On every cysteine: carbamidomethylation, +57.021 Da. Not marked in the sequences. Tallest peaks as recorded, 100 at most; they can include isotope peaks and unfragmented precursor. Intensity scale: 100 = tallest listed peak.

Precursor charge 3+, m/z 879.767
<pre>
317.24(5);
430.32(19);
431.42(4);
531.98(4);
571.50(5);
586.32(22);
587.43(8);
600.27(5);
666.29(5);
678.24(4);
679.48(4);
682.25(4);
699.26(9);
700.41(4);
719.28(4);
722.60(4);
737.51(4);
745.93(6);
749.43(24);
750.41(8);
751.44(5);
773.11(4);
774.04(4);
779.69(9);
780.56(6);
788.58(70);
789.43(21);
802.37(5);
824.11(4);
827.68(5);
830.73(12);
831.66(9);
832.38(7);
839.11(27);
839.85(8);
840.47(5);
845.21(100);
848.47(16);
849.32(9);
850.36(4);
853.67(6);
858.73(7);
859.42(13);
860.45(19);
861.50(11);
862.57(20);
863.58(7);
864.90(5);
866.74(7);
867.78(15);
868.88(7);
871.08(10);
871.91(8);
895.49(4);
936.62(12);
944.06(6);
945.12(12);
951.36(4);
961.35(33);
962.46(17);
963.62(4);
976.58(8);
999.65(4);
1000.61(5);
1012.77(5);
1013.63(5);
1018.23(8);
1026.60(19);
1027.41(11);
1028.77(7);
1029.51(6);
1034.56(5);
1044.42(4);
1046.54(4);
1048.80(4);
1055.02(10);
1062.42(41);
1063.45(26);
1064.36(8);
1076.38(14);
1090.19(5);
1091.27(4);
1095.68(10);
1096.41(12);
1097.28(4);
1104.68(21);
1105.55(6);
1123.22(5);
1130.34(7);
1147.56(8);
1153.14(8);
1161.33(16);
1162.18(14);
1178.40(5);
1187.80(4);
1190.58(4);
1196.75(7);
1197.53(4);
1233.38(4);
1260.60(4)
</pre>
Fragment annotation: 317.24 [y3], 430.32 [y4], 586.32 [y6], 749.43 [y7], 976.58 [y9], 1147.56 [y11], 788.58 [y15^2], 839.11 [y16^2], 895.49 [y17^2], 719.28 [b6], 848.47 [b7], 961.35 [b8], 1062.42 [b9], 945.12 [b17^2], 1026.60 [b18^2], 1055.02 [b19^2], 1104.68 [b20^2], 1161.33 [b21^2], 859.42 [y8-H2O], 860.45 [y8-NH3], 1095.68 [b20-H2O^2], 431.42 [y4 iso1], 587.43 [y6 iso1], 750.41 [y7 iso1], 849.32 [b7 iso1], 861.50 [y8-NH3 iso1], 962.46 [b8 iso1], 1063.45 [b9 iso1]
Candidates:
  KADQEFELTPDSEGNVQYGVIAAR [99%]
Chemical formula: C114H177N31O41
Theoretical neutral mass: 2636.2718 Da
Share of listed intensity explained: 46%
Protein: PITH domain-containing protein (CGI_10021984, K1QGE0)
Location: 122-145
Protein's organism: Magallana gigas

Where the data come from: Species of origin: Magallana gigas. The sample: material: gill mitochondria; extract: phosphoprotein-enriched mitochondrial proteins. Enzyme used for proteolysis: trypsin. Fragments were measured at unit resolution, so match them within 0.5 m/z.